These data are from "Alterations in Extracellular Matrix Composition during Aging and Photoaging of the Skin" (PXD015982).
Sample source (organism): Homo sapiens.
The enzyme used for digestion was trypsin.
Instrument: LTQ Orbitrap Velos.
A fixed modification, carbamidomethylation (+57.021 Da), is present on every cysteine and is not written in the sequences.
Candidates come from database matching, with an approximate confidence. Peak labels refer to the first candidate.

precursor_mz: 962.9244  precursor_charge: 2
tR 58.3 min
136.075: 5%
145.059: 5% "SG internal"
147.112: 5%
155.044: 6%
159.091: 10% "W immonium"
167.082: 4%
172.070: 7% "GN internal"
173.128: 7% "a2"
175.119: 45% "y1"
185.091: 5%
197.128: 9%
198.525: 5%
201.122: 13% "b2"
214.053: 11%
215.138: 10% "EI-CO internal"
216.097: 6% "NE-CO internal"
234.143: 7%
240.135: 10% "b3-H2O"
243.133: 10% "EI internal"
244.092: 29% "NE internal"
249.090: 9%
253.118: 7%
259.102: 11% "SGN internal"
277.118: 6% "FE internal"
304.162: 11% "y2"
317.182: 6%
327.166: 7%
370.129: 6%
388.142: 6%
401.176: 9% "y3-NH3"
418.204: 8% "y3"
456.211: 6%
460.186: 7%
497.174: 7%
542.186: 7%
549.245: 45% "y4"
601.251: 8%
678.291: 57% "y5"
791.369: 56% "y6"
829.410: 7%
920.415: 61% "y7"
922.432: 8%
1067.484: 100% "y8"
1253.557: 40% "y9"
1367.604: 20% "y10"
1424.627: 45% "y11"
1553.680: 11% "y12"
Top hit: ISGNEGNWFEIEMNER
Estimated confidence: firm
Mods: none
Elemental formula: C82H121N23O29S
Bond coverage: 13 of 15
Species: Homo sapiens
Neutral mass: 1923.834 Da
Stretches of unproven order: I1-S2, G3-N4